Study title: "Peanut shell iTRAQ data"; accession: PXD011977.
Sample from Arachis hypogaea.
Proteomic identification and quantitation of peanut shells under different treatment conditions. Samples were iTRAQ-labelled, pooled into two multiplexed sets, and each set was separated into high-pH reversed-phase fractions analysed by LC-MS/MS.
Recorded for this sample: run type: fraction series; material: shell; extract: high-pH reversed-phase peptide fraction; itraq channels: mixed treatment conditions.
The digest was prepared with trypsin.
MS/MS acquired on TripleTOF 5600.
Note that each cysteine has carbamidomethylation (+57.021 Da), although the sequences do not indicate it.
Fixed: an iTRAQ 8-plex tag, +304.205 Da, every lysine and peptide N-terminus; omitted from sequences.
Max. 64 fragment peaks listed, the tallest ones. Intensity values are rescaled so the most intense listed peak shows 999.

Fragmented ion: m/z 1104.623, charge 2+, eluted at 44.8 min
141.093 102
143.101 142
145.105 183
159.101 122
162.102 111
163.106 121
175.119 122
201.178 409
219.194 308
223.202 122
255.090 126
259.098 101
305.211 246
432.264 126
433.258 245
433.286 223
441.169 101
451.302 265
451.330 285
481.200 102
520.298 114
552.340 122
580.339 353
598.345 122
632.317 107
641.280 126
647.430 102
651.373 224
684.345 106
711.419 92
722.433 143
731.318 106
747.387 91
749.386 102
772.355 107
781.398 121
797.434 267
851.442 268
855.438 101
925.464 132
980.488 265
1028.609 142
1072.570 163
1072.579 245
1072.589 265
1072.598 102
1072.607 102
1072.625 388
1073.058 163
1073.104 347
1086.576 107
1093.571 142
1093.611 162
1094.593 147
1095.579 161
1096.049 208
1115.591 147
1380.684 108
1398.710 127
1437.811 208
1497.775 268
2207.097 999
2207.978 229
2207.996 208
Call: QFAAEEISSMVLM(+15.99)K (near certain)
Mods: oxidation on M13
Chemical formula: C83[13C]14H162N22[15N]2O29S2
Monoisotopic mass: 2207.1791 Da
Explained intensity: 27%
Bond coverage: 9 of 13
From protein: Heat shock cognate 70 kDa protein (Ahy_B06g081994, A0A444YMG7)
Location: 70-83
Organism: Arachis hypogaea
Peaks accounted for:
m/z 305.211: cleaved tag
m/z 433.258: b1
m/z 552.340: a2
m/z 580.339: b2
m/z 598.345: y2
m/z 647.430: y3-64
m/z 651.373: b3
m/z 711.419: y3
m/z 851.442: b5
m/z 980.488: b6
m/z 1072.589: precursor-64(2+)
m/z 1093.571: b7
m/z 1095.579: precursor-18(2+)
m/z 1115.591: y7
m/z 1380.684: b10-18
m/z 1398.710: b10
m/z 1497.775: b11